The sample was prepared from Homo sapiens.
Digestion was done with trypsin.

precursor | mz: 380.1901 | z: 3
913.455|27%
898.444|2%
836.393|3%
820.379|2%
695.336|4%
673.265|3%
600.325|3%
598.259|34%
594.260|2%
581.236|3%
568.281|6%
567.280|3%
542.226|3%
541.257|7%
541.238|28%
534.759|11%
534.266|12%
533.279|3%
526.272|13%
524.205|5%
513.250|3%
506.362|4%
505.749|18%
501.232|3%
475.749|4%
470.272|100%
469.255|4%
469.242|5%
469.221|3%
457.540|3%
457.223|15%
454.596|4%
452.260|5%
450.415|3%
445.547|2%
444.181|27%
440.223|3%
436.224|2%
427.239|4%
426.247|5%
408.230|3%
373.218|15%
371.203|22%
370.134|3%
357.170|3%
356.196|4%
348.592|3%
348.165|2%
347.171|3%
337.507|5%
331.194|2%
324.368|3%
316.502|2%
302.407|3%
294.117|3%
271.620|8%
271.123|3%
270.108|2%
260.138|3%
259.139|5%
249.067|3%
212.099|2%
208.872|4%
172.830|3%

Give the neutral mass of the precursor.
By the relation M = (m/z − 1.00728) × 3, M is 1137.548 Da.

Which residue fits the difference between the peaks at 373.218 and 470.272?
With a residue mass of 97.053, proline (P) matches the gap of 97.054.

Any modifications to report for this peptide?
Negative.

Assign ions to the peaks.
y2-NH3 (259.14); int(PGD) (270.11); y9^3+ (337.51); y3-NH3 (356.20); y6^2+ (371.20); y3 (373.22); int(GDRD) (444.18); y4-H2O (452.26); y8^2+ (457.22); y4 (470.27); y9^2+ (505.75); y10^2+ (534.27); int(PGDRD) (541.24); y5-H2O (567.28); y5-NH3 (568.28); y8 (913.46)

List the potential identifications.
  AGPGDRDPPTR | secure